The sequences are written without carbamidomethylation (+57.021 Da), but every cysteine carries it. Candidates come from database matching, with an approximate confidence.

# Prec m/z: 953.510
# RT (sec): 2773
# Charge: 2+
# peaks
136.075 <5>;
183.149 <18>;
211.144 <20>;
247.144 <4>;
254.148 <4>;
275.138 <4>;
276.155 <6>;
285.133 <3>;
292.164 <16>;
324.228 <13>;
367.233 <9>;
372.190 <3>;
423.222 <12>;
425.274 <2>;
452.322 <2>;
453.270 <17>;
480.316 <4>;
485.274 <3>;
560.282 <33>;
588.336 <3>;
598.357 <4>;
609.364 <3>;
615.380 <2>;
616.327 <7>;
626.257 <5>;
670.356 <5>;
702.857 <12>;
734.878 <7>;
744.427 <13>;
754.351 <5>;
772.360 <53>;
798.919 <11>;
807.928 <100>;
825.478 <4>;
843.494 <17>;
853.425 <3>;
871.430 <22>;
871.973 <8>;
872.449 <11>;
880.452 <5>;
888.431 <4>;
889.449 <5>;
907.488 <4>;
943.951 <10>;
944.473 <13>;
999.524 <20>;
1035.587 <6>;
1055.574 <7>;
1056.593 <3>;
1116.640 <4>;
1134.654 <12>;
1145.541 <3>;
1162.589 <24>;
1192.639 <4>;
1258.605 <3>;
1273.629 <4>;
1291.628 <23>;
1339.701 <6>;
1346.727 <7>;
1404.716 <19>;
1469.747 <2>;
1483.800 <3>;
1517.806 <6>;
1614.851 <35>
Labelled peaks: 276.16 y2 +EK, 423.22 y3 +F, 560.28 y4 +H, 772.36 y6 +PD, 871.43 y7 +V, 999.52 y8 +K, 1162.59 y9 +Y, 1291.63 y10 +E, 1404.72 y11 +L, 702.86 y11++, 1517.81 y12 +I, 1614.85 y13 +P, 807.93 y13++, 871.97 y14++ +K, 292.16 b2 +YK, 615.38 b5 +PIL, 744.43 b6 +E, 907.49 b7 +Y, 1035.59 b8 +K, 1134.65 b9 +V, 1346.73 b11 +PD, 1483.80 b12 +H, 880.45 b14++ +FE, 754.35 y6-H2O, 853.43 y7-H2O, 1273.63 y10-H2O, 798.92 y13-H2O++, 275.14 b2-NH3, 372.19 b3-NH3, 485.27 b4-NH3, 598.36 b5-NH3, 1116.64 b9-H2O, 183.15 int. PI-CO, 211.14 int. PI, 285.13 int. HF, 324.23 int. PIL, 452.32 int. KPIL, 453.27 int. PILE, 626.26 int. PDHFE, 136.08 immonium Y
Best hit: YKPILEYKVPDHFEK
Certainty: 99%
Lower-ranked matches: none close
Formula: C92H136N20O24 | Theoretical neutral mass: 1905.0036 Da | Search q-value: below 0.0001 | From protein: Apolipophorins (100120378, A0A7M7G5E8) | Neutral mass: 1905.005 Da | Order taken from the database: P10-D11

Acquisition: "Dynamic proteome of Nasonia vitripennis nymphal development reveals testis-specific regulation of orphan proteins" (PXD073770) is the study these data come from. Source organism: Nasonia vitripennis. Enzyme: trypsin. The instrument used was Q Exactive HF.